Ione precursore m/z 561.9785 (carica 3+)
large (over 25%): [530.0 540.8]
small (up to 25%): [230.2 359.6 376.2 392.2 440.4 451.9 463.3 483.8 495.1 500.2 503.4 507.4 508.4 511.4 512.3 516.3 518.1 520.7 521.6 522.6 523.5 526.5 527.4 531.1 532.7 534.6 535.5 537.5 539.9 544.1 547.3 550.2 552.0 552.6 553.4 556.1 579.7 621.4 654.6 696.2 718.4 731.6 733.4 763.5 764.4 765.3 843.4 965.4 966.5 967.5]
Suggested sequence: [+229.1629]-RM[+15.9949]QAFSPASSK[+229.1629]
Confidence: 0.90
Formula: C67[13C]8H124N18[15N]2O21S | Precursor mass error: -2.6 ppm | Matched intensity: 13% | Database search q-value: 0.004 | Observed mass: 1682.914 Da | Residues whose order the peaks leave open: R1-Q3, A4-F5
Annotation: [(376.2, "y1+"), (550.2, "y3+"), (718.4, "y5+"), (359.6, "y5++"), (512.3, "y8++"), (440.4, "b5++"), (483.8, "b6++"), (532.7, "b7++")]

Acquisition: Sample organism: Mus musculus. Digested with trypsin. The instrument was Orbitrap Fusion Lumos, and the fragmentation method was CID. Low-resolution MS/MS; allow 0.5 m/z on fragment masses.